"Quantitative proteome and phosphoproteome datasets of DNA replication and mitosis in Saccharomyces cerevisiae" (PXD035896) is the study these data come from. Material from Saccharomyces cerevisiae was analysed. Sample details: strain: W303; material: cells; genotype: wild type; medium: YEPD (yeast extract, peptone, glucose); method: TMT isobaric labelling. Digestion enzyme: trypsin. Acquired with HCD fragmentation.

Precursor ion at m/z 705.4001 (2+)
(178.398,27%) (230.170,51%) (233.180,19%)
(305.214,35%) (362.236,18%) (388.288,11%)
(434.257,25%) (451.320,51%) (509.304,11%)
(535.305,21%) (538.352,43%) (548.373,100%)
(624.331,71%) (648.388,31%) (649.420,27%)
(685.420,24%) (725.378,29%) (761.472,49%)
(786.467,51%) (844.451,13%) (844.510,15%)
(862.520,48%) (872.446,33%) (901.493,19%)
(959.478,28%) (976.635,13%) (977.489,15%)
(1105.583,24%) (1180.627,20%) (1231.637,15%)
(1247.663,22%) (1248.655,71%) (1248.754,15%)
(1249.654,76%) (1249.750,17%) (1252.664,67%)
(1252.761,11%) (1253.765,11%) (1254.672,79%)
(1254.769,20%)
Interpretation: (tmtpro)-GFDTFSK(tmtpro) (prob. 0.99)
Modifications: a TMTpro tag on the N-terminus and a TMTpro tag on K7
Formula: C53[13C]14H102N10[15N]4O18
Monoisotopic mass: 1408.7848 Da
Intensity explained: 32%
Bonds covered: 6 of 6
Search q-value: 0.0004
Source protein: Chromatin modification-related protein EAF6 (EAF6, P47128)
Species: Saccharomyces cerevisiae
Observed mass: 1408.786 Da
Order not fixed by the main ion series: none
Peak identities: 305.214 -> whole tag; 362.236 -> b1; 451.320 -> y1; 509.304 -> b2; 538.352 -> y2; 624.331 -> b3; 685.420 -> y3; 725.378 -> b4; 786.467 -> y4; 844.451 -> a5; 872.446 -> b5; 901.493 -> y5; 959.478 -> b6